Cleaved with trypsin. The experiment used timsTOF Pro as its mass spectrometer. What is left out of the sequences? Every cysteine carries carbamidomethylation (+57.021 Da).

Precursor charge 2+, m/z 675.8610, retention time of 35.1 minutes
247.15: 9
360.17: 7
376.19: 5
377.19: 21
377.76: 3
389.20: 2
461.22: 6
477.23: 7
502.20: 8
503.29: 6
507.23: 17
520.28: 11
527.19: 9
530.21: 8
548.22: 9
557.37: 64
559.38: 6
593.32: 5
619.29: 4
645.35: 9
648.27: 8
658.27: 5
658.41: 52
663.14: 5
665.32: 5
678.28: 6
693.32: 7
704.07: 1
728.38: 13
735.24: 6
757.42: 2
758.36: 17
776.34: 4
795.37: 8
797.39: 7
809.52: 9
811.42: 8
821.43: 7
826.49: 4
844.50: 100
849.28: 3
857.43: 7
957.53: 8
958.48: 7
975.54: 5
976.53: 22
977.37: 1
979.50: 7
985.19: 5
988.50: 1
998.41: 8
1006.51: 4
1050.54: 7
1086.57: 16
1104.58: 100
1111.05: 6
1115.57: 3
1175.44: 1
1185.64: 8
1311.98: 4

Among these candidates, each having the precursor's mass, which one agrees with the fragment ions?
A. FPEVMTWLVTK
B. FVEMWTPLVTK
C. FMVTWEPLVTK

Which one? B, FVEMWTPLVTK. Count the b and y ions that match: 0 for A, 9 for B and 2 for C.

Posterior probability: 99%
Annotated peaks: 844.50 = y7+, 1104.58 = y9+, 557.37 = y5+, 658.41 = y6+, 507.23 = b4+, 1086.57 = y9-H2O+, 247.15 = b2+, 1185.64 = y10-H2O+, 957.53 = y8-H2O+, 693.32 = b5+, 975.54 = y8+, 665.32 = a5+, 376.19 = b3+, 593.32 = y10-H2O++, 776.34 = b6-H2O+, 826.49 = y7-H2O+